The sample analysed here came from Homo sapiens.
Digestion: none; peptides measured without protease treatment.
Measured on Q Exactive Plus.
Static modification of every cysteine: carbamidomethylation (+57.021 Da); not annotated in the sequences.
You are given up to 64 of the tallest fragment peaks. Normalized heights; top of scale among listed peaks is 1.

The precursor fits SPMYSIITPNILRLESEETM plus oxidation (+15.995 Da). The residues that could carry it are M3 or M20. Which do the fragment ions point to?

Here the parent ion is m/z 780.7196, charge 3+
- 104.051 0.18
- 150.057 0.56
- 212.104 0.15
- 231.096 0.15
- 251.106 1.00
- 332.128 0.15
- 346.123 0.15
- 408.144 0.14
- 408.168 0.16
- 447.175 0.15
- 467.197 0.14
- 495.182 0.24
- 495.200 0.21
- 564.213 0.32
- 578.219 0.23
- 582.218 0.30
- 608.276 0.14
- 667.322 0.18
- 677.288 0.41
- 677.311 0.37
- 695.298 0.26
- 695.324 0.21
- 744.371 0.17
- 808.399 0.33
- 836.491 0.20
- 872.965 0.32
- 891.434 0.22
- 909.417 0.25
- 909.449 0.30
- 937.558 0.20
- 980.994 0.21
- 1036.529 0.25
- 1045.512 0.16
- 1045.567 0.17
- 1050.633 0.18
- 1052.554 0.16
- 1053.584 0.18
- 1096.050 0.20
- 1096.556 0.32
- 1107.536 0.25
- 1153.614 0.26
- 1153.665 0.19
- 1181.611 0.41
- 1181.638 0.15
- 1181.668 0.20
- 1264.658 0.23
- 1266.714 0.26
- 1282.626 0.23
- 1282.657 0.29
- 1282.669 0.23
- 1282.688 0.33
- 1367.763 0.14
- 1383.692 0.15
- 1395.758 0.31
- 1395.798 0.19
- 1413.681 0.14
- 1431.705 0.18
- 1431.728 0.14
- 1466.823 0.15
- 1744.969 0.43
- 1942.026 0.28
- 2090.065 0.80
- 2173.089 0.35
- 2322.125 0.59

The modification is assigned to M3: SPM[+15.9949]YSIITPNILRLESEETM. M3, not M20, is consistent with y1 at 150.057, y2 at 251.106 and b18 at 2090.065.

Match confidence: 0.98
Fragment matches: y2 (251.106) | b18 (2090.065) | y1 (150.057) | b6-H2O (677.288) | b19-H2O (2173.089) | b7 (808.399) | b5-H2O (564.213) | b15^2+ (872.965) | b19^2+ isotope (1096.556) | b5 (582.218) | b8 (909.449) | b6 (695.298) | y9 (1107.536) | b18-H2O^2+ (1036.529) | b4 (495.182) | y5-H2O (578.219) | b8-H2O (891.434) | b17^2+ (980.994) | b19^2+ (1096.050) | imm. M (104.051) | y12 (1431.705) | b18^2+ (1045.512) | int(ESE) (346.123) | int(PN) (212.104) | int(ET) (231.096) | b3 (332.128) | a4 (467.197) | int(PM[+15.9949]YSI) (608.276) | y12-H2O (1413.681)